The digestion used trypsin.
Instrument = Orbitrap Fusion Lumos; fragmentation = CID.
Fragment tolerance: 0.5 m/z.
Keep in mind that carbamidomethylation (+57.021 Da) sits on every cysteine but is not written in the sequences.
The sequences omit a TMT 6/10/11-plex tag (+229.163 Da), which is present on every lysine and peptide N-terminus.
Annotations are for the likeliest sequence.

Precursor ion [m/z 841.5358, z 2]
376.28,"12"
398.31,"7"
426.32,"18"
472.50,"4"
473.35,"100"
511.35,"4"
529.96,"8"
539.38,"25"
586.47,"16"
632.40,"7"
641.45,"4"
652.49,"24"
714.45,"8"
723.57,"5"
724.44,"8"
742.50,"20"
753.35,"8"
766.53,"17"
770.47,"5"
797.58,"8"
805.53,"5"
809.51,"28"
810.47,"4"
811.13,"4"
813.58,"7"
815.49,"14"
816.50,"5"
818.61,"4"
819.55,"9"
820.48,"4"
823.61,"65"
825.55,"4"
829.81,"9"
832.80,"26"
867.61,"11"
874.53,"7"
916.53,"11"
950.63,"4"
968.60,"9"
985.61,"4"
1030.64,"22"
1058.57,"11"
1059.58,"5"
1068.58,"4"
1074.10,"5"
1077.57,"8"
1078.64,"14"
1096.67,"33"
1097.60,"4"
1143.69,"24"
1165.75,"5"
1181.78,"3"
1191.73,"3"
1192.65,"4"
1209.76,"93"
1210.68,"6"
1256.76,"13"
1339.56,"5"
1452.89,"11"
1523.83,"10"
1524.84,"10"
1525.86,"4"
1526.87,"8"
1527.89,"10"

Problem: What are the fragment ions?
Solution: 376.28: y_1 | 398.31: a_2 | 426.32: b_2 | 473.35: y_2 | 511.35: a_3 | 539.38: b_3 | 586.47: y_3 | 652.49: b_4 | 714.45: y_4 | 766.53: b_5 | 797.58: y_5-H2O | 815.49: y_5 | 816.50: y_5 13C | 832.80: precursor-H2O²⁺ | 867.61: b_6 | 916.53: y_6 | 950.63: b_7-H2O | 968.60: b_7 | 1030.64: y_7 | 1068.58: a_8 | 1078.64: b_8-H2O | 1096.67: b_8 | 1097.60: b_8 13C | 1143.69: y_8 | 1181.78: a_9 | 1191.73: b_9-H2O | 1192.65: b_9-NH3 | 1209.76: b_9 | 1210.68: b_9 13C | 1256.76: y_9

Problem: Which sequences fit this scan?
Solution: PVILNTTQIPK [99%]

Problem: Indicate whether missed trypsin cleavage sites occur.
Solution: No missed sites.

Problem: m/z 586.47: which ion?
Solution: mz=586.47; ion=y_3; description=the last 3 residues (IPK), charge 1+

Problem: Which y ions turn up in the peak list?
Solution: y1, y2, y3, y4, y5, y6, y7, y8 and y9.